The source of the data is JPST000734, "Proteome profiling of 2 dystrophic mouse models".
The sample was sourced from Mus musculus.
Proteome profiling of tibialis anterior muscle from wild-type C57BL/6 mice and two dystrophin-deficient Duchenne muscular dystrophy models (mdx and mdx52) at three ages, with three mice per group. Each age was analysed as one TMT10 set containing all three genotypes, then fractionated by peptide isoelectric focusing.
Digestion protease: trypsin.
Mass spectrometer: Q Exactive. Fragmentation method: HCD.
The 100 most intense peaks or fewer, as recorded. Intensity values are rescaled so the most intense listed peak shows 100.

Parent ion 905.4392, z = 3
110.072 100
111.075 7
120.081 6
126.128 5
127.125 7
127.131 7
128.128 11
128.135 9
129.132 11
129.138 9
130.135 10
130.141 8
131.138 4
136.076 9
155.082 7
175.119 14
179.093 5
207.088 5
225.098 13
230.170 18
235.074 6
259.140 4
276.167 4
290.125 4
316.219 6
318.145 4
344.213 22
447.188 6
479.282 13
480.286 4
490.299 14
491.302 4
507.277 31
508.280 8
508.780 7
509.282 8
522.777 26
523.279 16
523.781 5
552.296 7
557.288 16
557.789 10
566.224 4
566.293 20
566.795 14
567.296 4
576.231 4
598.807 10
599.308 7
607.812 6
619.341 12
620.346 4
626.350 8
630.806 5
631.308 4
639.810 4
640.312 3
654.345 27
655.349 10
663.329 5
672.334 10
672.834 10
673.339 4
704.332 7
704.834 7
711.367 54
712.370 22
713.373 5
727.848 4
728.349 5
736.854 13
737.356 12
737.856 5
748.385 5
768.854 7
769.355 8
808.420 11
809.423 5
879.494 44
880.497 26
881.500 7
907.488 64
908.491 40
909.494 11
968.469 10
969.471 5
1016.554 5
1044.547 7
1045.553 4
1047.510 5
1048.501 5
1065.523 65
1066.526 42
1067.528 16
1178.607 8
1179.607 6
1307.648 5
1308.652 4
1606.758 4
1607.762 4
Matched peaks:
175.119  y1+
276.167  y2+
490.299  y4+
619.341  y5+
748.385  y6+
968.469  y8+
1065.523  y9+
1178.607  y10+
1307.648  y11+
344.213  b1+
507.277  b2+
654.345  b3+
711.367  b4+
808.420  b5+
907.488  b6+
1044.547  b7+
522.777  b7++
566.293  b8++
639.810  b9++
704.332  b10++
768.854  b11++
259.140  y2-NH3+
1047.510  y9-H2O+
1606.758  y14-CH4SO+
557.288  b8-H2O++
630.806  b9-H2O++
316.219  a1+
479.282  a2+
626.350  a3+
879.494  a6+
1016.554  a7+
155.082  int. GP
207.088  int. HS-H2O
225.098  int. HS
235.074  int. SM[+15.9949]
318.145  int. PGY
447.188  int. PGYE
576.231  int. PGYEE
110.072  imm H
120.081  imm F
136.076  imm Y
230.170  whole tag
126.128  reporter
127.125  reporter
127.131  reporter
128.128  reporter
128.135  reporter
129.132  reporter
129.138  reporter
130.135  reporter
130.141  reporter
131.138  reporter
111.075  imm H M+1
480.286  a2+ M+1
491.302  y4+ M+1
508.280  b2+ M+1
523.279  b7++ M+1
523.781  b7++ M+2
557.789  b8-H2O++ M+1
566.795  b8++ M+1
567.296  b8++ M+2
620.346  y5+ M+1
631.308  b9-H2O++ M+1
640.312  b9++ M+1
655.349  b3+ M+1
704.834  b10++ M+1
712.370  b4+ M+1
713.373  b4+ M+2
769.355  b11++ M+1
809.423  b5+ M+1
880.497  a6+ M+1
881.500  a6+ M+2
908.491  b6+ M+1
909.494  b6+ M+2
969.471  y8+ M+1
1045.553  b7+ M+1
1066.526  y9+ M+1
1067.528  y9+ M+2
1179.607  y10+ M+1
1308.652  y11+ M+1
1607.762  y14-CH4SO+ M+1
Likeliest peptide: [+229.1629]-NYFGPVHSM[+15.9949]EELPGYEETLTR
Confidence in the match: confident, 99%
Molecular formula: C118[13C]4H181N28[15N]O39S; Bonds covered: 18 of 20; Protein: E3 ubiquitin-protein ligase RNF123 (Rnf123, Q5XPI3); Protein's organism: Mus musculus